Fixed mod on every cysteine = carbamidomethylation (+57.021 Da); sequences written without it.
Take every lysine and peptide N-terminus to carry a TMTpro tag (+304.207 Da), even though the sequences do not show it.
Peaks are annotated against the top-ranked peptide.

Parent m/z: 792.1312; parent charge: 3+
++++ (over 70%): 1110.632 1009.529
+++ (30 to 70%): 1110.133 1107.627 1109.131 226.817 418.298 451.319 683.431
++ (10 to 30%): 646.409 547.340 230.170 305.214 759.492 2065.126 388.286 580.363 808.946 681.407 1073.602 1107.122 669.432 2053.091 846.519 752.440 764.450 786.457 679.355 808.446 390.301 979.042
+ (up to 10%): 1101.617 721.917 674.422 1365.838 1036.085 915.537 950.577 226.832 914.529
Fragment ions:
| m/z | ion |
|---|---|
| 451.319 | y1 +K |
| 580.363 | y2 +E |
| 681.407 | y3 +T |
| 752.440 | y4 +A |
| 1009.529 | y6 +PC |
| 808.446 | y9++ +SSK |
| 914.529 | y11++ +VI |
| 979.042 | y12++ +E |
| 418.298 | b1 +I |
| 547.340 | b2 +E |
| 646.409 | b3 +V |
| 759.492 | b4 +I |
| 846.519 | b5 +S |
| 1365.838 | b7 +SK |
| 683.431 | b7++ |
| 915.537 | b6-H2O |
| 674.422 | b7-H2O++ |
| 390.301 | a1 |
| 786.457 | precursor-NH3+++ |
| 305.214 | intact tag |
| 808.946 | y9++ isotope |
Sequences that fit: {"IEVISSKPCATEK": "almost certain"}
PTMs: only the fixed ones; Chemical formula: C86[13C]21H183N19[15N]6O31S; Theoretical neutral mass: 2373.3759 Da; Matched intensity: 46%; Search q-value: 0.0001; Measured neutral mass: 2373.372 Da; Residues the ladder does not order: S6-K7, P8-C9

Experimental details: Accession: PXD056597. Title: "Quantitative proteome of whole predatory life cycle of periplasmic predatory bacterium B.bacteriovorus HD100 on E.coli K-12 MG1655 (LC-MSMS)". The specimen is from Bdellovibrio bacteriovorus HD100. The sample: strain: HD100 and K-12 MG1655; material: cell pellet; genotype: wild type; medium: Ca/HEPES buffer. For digestion, trypsin was used. What were the spectra measured on? Orbitrap Fusion Lumos.